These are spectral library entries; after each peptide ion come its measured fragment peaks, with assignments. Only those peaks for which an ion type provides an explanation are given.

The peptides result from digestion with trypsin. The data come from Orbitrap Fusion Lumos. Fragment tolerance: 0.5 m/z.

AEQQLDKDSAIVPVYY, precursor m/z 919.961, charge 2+
345.18=1000 [y2]
541.30=761 [y4]
136.11=535 [imm(Y)]
1086.50=228 [b10]
1298.61=186 [b12]
457.22=157 [b4]
543.83=154 [b10++]
1199.56=134 [b11]
570.27=132 [b5]
640.37=129 [y5]
928.38=127 [b8]
685.34=117 [b6]
911.07=110 [precursor-H2O++]
444.26=106 [y3]
542.37=93 [y4 M+1]
813.53=86 [b7]
201.08=67 [b2]
553.22=65 [b5-NH3]
329.17=64 [b3]
182.09=61 [y1]
1068.51=55 [b10-H2O]
Assignment confidence: high